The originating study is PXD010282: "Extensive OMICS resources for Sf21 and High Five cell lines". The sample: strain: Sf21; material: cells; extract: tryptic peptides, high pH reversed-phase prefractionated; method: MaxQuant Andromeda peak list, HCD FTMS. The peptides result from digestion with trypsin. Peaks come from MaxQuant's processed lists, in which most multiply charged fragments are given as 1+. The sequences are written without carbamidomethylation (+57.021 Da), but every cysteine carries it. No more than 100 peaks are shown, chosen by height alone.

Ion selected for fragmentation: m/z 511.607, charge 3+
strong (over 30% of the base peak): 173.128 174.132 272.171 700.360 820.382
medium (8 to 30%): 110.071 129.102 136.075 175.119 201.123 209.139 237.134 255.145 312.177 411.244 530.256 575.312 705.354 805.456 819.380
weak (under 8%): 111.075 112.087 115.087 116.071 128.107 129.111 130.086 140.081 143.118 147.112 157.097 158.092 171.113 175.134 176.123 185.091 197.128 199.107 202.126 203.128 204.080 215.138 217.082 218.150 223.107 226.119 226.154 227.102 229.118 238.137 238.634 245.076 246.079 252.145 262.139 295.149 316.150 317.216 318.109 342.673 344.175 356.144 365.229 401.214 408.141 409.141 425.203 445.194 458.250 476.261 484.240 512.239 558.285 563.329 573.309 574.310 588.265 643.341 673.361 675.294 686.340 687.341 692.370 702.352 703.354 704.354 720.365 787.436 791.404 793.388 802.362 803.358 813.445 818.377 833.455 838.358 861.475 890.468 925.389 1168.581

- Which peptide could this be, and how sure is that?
    HVKPEEIGLEEPR, high, 99%

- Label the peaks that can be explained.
  imm. H = 110.071, imm. H isotope = 111.075, imm. R-NH3 = 112.087, y1-NH3 = 158.092, y1 = 175.119, y1 isotope = 176.123, a2 = 209.139, b2 = 237.134, b2 isotope = 238.137, y2-NH3 = 255.145, y2 = 272.171, internal PEE = 356.144, b3 = 365.229, y3 = 401.214, internal KPEE = 484.240, y4 = 530.256, b10-NH3 2+ = 558.285, b5-H2O = 573.309, y5 = 643.341, a6 = 692.370, y6 = 700.360, b6-H2O = 702.352, b6 = 720.365, a7 = 805.456, y7 = 813.445, b7 = 833.455, b8 = 890.468, y10 = 1168.581

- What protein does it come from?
  Protein 60A (LOC126910825, A0A2H1WH31, Spodoptera frugiperda), residues 242 to 254; number of other genes with the same peptide: 1.

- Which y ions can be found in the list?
  y1, y2, y3, y4, y5, y6, y7 and y10.